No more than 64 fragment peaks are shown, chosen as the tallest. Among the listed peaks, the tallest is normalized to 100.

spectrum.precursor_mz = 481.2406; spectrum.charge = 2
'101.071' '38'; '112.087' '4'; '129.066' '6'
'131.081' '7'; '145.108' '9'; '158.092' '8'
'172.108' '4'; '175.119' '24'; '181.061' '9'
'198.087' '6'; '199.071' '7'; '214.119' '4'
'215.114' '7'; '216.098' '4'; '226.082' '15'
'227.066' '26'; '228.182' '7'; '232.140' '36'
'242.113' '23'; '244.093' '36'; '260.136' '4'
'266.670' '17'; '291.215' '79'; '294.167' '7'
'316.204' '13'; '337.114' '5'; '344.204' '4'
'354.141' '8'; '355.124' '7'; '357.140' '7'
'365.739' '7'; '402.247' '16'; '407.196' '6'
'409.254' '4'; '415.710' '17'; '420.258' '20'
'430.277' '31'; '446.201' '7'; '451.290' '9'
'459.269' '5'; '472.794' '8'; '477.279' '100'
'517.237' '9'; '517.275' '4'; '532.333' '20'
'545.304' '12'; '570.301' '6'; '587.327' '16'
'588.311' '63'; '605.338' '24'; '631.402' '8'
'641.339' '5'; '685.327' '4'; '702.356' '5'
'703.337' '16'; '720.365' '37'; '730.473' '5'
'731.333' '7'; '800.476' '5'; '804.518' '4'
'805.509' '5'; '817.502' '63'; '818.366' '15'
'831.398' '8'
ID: [Acetyl]-AQDQGEK[iTRAQ4plex] 99%
PTMs: acetylation on the N-terminus and an iTRAQ 4-plex tag on K7; Elemental formula: C36[13C]3H64N11[15N]O16; Precursor mass error: +3.3 ppm; Intensity explained: 53%; Bonds covered: 5 of 6; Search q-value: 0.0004; Species: Mus musculus; Observed mass: 960.467 Da
Ions assigned:
101.07 Q immonium
145.11 cleaved tag
214.12 a2
216.10 QD-CO internal
242.11 b2
244.09 QD internal
291.22 y1
294.17 y4-H2O++
357.14 b3
402.25 y2-H2O
415.71 y6-H2O++
420.26 y2
459.27 y3-H2O
477.28 y3
587.33 y4-H2O
588.31 y4-NH3
605.34 y4
702.36 y5-H2O
703.34 y5-NH3
720.37 y5
831.40 y6-NH3

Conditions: organism=Mus musculus. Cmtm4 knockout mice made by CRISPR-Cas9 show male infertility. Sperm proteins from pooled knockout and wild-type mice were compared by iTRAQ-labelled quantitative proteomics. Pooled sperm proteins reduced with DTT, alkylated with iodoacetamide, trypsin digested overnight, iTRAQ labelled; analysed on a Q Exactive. Recorded for this sample: material: sperm; itraq mix: Cmtm4 knockout and wild type. Protein digestion was performed with trypsin. Instrument used: Q Exactive.